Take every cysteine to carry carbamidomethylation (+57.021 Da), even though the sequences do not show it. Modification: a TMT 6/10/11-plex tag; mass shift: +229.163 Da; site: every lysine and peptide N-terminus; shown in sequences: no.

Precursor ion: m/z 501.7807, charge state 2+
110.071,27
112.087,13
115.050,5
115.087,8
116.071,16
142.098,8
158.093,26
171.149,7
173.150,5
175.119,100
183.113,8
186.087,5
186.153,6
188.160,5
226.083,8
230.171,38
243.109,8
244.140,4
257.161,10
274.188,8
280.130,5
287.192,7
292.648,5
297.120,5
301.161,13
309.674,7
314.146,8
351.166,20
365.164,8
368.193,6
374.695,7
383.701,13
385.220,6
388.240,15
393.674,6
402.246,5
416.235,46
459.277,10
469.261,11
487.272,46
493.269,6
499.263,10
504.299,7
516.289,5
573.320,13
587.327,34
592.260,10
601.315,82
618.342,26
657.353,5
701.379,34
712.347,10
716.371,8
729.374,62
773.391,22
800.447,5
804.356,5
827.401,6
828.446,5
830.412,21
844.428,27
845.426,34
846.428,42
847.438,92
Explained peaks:
175.12	y1
274.19	y2
402.25	y3
516.29	y4
587.33	y5
716.37	y6
287.19	b1
416.24	b2
487.27	b3
601.32	b4
729.37	b5
828.45	b6
158.09	y1-NH3
257.16	y2-NH3
385.22	y3-NH3
499.26	y4-NH3
469.26	b3-H2O
712.35	b5-NH3
388.24	a2
459.28	a3
573.32	a4
701.38	a5
800.45	a6
493.27	p-NH3²⁺
186.09	internal AN
243.11	internal NQ
314.15	internal ANQ
112.09	Imm-R-NH3
230.17	tag ion
Plausible peptides: {"GEANQVR": "99%"}
Modifications: only the fixed ones | Mass error: +1.1 ppm | Share of listed intensity explained: 56% | Backbone bonds with an ion: 6 of 6 | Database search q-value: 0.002 | Peptide ends: one end was not made by the enzyme

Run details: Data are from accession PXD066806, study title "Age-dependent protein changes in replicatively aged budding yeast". Taxon: Saccharomyces cerevisiae. The sample: strain: BY4743 (diploid); material: isolated nuclei. The protein sample was treated with trypsin for digestion. Spectra from Q Exactive.